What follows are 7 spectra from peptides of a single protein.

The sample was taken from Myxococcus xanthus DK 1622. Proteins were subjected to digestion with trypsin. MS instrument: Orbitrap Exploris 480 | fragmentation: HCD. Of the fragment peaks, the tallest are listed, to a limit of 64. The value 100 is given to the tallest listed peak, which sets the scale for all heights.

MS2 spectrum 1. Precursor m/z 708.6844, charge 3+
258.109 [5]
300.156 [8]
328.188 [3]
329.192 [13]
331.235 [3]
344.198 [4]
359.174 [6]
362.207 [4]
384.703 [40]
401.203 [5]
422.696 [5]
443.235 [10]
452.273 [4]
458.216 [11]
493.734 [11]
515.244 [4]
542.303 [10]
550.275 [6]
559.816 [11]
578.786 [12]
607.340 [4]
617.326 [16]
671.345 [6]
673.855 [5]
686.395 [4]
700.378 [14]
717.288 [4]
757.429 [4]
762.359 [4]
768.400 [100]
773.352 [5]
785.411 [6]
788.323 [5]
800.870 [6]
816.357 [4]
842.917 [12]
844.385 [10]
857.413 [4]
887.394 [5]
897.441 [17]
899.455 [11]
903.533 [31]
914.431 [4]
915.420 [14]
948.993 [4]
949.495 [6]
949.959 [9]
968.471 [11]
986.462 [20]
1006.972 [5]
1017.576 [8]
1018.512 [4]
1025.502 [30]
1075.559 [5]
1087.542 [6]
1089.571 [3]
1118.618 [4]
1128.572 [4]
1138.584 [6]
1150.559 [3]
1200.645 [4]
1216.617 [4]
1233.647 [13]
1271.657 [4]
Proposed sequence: VVC[Carbamidomethyl]LDADAAALGAEPEVNPGR
Confidence: high
Alternative assignments: -
Labelled peaks: 258.109 internal ADA, 300.156 internal LDA, 329.192 y3, 359.174 b3, 384.703 y7++, 443.235 y4, 542.303 y5, 671.345 y6, 768.400 y7, 773.352 b7, 844.385 b8, 897.441 y8, 915.420 b9, 968.471 y9, 986.462 b10, 1025.502 y10, 1138.584 y11

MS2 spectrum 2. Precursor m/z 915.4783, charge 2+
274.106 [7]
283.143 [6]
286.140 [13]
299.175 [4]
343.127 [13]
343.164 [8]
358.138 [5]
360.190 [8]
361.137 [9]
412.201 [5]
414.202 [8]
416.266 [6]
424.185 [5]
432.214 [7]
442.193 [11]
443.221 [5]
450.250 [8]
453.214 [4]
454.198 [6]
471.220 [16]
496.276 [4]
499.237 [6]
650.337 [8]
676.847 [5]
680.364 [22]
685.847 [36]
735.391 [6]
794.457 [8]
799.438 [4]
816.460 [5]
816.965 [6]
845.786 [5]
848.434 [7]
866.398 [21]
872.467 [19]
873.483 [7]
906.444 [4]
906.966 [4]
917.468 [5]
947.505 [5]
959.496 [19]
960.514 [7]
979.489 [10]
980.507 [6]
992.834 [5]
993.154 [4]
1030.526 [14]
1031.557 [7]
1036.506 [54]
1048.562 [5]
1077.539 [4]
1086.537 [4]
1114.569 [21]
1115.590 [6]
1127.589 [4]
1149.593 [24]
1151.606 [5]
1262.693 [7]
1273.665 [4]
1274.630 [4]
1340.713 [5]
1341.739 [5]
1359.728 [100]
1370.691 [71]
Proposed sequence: GDIGQPLLGLSEAEFQR
Confidence: fairly high
Alternative assignments: -
Labelled peaks: 283.143 internal GQP, 286.140 b3, 343.164 b4, 414.202 internal DIGQ, 450.250 y3, 453.214 b5-H2O, 454.198 b5-NH3, 471.220 b5, 650.337 y5, 680.364 y12++, 735.391 y13-H2O++, 866.398 y7, 906.966 prec-NH3++, 947.505 b10-NH3, 979.489 y8, 1036.506 y9, 1149.593 y10, 1262.693 y11, 1341.739 y12-H2O, 1359.728 y12

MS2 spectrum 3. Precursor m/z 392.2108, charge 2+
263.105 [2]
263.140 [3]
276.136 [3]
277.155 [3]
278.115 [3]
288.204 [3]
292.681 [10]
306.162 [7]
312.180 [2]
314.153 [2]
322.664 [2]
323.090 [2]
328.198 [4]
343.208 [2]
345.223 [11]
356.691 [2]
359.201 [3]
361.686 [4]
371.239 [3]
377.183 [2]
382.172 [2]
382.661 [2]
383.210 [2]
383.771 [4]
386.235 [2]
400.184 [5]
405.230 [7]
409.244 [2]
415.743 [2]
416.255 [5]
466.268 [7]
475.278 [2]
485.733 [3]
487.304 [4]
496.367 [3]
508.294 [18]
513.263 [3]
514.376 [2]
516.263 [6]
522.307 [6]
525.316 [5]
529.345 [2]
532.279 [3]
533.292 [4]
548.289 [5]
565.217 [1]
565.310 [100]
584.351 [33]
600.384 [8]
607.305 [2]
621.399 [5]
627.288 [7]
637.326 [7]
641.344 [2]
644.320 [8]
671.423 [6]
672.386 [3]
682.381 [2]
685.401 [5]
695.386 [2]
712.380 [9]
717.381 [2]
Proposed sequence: AFGYGLR
Confidence: high
Alternative assignments: -
Labelled peaks: 276.136 b3, 278.115 internal GYG, 288.204 y2, 328.198 y3-NH3, 345.223 y3, 356.691 y6++, 383.210 prec-H2O++, 508.294 y4, 548.289 y5-NH3, 565.310 y5, 712.380 y6

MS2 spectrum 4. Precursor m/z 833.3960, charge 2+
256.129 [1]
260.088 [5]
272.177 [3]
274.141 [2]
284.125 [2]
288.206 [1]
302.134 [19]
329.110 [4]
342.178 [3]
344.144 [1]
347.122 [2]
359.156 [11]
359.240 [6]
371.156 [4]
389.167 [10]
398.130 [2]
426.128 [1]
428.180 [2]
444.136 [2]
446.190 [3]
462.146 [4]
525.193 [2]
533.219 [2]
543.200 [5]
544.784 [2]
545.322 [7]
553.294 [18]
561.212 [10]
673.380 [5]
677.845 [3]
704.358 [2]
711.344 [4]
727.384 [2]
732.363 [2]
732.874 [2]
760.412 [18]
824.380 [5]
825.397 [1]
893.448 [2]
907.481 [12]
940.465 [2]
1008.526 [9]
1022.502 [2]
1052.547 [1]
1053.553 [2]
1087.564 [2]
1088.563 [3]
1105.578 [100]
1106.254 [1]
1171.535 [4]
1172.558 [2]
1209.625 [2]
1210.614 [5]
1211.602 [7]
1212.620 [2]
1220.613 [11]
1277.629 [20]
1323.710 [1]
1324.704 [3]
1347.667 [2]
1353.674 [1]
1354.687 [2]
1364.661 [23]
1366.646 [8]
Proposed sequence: SDVSGDPTFSQWLAR
Confidence: high
Alternative assignments: -
Labelled peaks: 260.088 internal SGD, 274.141 a3, 284.125 b3-H2O, 302.134 b3, 359.156 internal DVSG, 359.240 y3, 371.156 b4-H2O, 389.167 b4, 428.180 b5-H2O, 446.190 b5, 533.219 a6, 543.200 b6-H2O, 544.784 y9-NH3++, 545.322 y4, 553.294 y9++, 561.212 b6, 673.380 y5, 732.363 y13++, 760.412 y6, 907.481 y7, 1008.526 y8, 1087.564 y9-H2O, 1088.563 y9-NH3, 1105.578 y9, 1220.613 y10, 1277.629 y11, 1364.661 y12

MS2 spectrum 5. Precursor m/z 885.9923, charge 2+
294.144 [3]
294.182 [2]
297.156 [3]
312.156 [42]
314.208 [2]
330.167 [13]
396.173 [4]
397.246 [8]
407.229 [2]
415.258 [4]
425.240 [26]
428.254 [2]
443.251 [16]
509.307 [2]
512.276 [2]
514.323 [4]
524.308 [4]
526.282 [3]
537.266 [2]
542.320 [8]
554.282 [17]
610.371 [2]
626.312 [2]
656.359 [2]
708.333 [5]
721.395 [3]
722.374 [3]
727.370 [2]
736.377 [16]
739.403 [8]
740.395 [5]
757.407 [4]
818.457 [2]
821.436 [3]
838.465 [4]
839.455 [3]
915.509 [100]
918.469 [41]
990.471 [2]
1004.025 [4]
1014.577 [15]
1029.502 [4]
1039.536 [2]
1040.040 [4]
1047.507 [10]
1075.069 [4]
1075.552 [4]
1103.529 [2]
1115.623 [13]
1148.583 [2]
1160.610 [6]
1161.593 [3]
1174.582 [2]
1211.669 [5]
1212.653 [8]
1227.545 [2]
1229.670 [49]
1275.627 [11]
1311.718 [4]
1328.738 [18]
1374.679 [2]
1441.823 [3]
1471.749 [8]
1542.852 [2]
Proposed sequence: EVTLVNTVPSAMGALLR
Confidence: high
Alternative assignments: -
Labelled peaks: 312.156 b3-H2O, 314.208 internal VTL, 330.167 b3, 415.258 a4, 425.240 b4-H2O, 428.254 internal TLVN, 443.251 b4, 514.323 a5, 524.308 b5-H2O, 542.320 b5, 656.359 b6, 739.403 b7-H2O, 757.407 b7, 818.457 y8, 838.465 b8-H2O, 839.455 b8-NH3, 915.509 y9, 1014.577 y10, 1115.623 y11, 1211.669 y12-H2O, 1212.653 y12-NH3, 1229.670 y12, 1311.718 y13-NH3, 1328.738 y13, 1441.823 y14

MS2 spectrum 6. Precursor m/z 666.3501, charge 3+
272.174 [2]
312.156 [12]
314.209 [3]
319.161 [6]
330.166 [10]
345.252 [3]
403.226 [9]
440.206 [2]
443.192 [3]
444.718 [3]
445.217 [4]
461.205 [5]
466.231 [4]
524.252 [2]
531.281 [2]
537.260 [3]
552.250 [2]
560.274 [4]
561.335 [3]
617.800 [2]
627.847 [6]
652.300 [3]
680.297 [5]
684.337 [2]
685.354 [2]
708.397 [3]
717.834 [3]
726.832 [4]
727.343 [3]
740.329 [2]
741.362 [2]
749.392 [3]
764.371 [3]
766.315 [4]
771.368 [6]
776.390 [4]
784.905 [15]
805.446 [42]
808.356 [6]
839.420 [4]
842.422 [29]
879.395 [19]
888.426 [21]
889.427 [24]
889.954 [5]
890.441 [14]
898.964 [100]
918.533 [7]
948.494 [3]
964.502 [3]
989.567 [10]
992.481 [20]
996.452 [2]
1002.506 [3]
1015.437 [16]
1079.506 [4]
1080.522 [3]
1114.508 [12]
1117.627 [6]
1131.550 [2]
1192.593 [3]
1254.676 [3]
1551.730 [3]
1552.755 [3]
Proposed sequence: TVLDAQDHQALPFSEVVK
Confidence: high
Alternative assignments: -
Labelled peaks: 314.209 b3, 345.252 y3, 403.226 y7++, 461.205 internal PFSE, 560.274 internal PFSEV, 561.335 y5, 627.847 y11++, 685.354 y12++, 708.397 y6, 749.392 y13++, 776.390 y14-NH3++, 784.905 y14++, 805.446 y7, 842.422 y15++, 889.954 y16-H2O++, 890.441 y16-NH3++, 898.964 y16++, 918.533 y8, 948.494 y17++, 989.567 y9, 1079.506 b10, 1117.627 y10, 1192.593 b11, 1254.676 y11

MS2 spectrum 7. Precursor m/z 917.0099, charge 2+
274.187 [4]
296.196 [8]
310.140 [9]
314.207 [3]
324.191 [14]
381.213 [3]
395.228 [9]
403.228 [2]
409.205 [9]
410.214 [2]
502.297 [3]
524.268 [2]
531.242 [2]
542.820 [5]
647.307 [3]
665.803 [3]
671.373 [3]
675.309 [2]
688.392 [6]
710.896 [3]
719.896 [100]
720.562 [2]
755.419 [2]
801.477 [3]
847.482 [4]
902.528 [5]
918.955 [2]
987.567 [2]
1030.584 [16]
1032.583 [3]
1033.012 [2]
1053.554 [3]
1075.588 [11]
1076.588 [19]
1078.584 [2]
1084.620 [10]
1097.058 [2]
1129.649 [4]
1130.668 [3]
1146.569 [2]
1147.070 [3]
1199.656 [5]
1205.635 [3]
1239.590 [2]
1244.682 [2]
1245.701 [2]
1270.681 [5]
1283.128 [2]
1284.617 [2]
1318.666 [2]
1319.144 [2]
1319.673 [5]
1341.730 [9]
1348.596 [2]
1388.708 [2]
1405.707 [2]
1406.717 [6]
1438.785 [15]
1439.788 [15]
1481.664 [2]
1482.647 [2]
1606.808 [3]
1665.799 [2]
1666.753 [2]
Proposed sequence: [Gln->pyro-Glu]-QVIAPPDVGATLSVVEVR
Confidence: high
Alternative assignments: -
Labelled peaks: 274.187 y2, 296.196 a3, 310.140 internal PPD, 324.191 b3, 395.228 b4, 403.228 y3, 409.205 internal PPDV, 502.297 y4, 671.373 y13++, 688.392 y6, 710.896 y14-H2O++, 719.896 y14++, 755.419 y15++, 801.477 y7, 902.528 y8, 1030.584 y10, 1129.649 y11, 1244.682 y12, 1341.730 y13, 1438.785 y14, 1439.788 y14 iso1
Likely co-fragmented peptide: LLSLSNEPMPLLETFK, charge 2, m/z 916.50; its peaks: 314.207 b3, 524.268 y4, 1075.588 y9, 1318.666 y11, 1405.707 y12

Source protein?
Non-ribosomal peptide synthase MxaA (MXAN_4525, Q1D3T0).